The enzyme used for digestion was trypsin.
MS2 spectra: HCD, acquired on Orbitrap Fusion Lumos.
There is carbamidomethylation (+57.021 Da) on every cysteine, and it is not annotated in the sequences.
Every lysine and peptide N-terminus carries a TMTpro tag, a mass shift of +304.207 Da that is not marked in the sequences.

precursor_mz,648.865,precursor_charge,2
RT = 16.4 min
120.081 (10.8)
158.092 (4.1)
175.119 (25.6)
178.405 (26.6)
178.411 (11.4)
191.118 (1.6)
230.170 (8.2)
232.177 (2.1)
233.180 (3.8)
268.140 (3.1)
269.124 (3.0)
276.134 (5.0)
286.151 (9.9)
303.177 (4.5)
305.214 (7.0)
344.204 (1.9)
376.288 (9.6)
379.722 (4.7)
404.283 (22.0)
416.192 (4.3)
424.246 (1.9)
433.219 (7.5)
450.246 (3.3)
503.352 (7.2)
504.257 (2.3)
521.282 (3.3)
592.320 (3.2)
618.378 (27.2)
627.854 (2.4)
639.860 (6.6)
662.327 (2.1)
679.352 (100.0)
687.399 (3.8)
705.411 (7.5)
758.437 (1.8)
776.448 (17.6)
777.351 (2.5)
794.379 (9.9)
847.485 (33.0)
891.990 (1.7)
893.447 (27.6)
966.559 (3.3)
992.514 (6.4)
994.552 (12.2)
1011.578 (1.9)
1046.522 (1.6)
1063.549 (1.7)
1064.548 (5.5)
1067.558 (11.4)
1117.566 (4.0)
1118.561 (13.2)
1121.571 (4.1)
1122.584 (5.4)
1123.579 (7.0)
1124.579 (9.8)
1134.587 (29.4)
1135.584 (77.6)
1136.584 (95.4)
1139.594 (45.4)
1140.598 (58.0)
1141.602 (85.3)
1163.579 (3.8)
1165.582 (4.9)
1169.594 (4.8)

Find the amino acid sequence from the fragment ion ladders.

The precursor ion (m/z 648.865, charge 2+) has a neutral mass of 1295.715 Da.

y series, read from the C-terminus, starting from water plus a proton (19.018):
y1 175.119: +156.101 = R
y2 303.177: +128.058 = Q
y3 450.246: +147.069 = F
y4 521.282: +71.036 = A
y5 592.320: +71.038 = A
y6 679.352: +87.032 = S
y7 794.379: +115.027 = D
y8 893.447: +99.068 = V
Final y -> MH+: 403.28 = V with the terminal +304.21

b series (read from the N-terminus; start 1.007, a proton):
b1 404.283: +403.276 = V with the terminal +304.21
b2 503.352: +99.069 = V
b3 618.378: +115.026 = D
b4 705.411: +87.033 = S
b5 776.448: +71.037 = A
b6 847.485: +71.037 = A
b7 994.552: +147.067 = F
Delta (MH+ - H2O - last b): 284.16 = a gap that fits Q + R (order open)

Answer: the peptide is VVDSAAFQR, with calculated mass 1295.716 Da.

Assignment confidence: 99%
Ion assignments:
  679.35 y_6
  847.49 b_6
  893.45 y_8
  618.38 b_3
  175.12 y_1
  404.28 b_1
  776.45 b_5
  994.55 b_7
  120.08 immonium F
  794.38 y_7
  286.15 y_2-17
  376.29 a_1
  705.41 b_4
  433.22 y_3-17
  503.35 b_2
  305.21 cleaved tag
  639.86 precursor-18^2
  303.18 y_2
  158.09 y_1-17
  687.40 b_4-18
  966.56 a_7
  450.25 y_3
  521.28 y_4
  592.32 y_5
  777.35 y_7-17
  504.26 y_4-17
  662.33 y_6-17
  758.44 b_5-18